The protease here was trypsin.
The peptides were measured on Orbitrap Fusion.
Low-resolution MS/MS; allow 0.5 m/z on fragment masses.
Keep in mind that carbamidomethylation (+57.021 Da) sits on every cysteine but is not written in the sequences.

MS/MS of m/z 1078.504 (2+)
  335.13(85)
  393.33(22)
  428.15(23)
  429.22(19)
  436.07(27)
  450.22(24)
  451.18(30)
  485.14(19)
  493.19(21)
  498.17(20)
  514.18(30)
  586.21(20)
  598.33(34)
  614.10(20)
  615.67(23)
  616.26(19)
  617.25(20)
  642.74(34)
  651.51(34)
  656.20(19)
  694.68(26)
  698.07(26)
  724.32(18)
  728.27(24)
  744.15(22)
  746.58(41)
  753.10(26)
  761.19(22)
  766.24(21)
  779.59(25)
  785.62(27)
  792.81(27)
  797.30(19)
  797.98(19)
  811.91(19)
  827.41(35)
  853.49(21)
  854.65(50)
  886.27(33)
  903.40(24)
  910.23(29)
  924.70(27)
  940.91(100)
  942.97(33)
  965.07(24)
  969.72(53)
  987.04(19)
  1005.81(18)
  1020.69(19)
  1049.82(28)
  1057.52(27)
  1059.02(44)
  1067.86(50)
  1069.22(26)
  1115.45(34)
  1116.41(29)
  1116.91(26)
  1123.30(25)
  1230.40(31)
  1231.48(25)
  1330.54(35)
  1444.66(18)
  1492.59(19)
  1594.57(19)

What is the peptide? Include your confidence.
DDDRLIGGTGDDVYTIDSTK (prob. 0.99)

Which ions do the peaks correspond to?
y3 335.13; y4 450.22; b4-NH3 485.14; y11-H2O 2+ or b5-NH3 598.33; b12 2+ 615.67; b6 728.27; b15 2+ 797.30; y7 827.41; b11 1115.45; b11 isotope 1116.41; b12 1230.40; b12 isotope 1231.48; b14 1492.59

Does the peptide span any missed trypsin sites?
Cleavage was missed after R4, for a total of 1.

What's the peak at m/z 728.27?
m/z 728.27 is identified as b6, representing the first 6 residues (DDDRLI), charge 1+.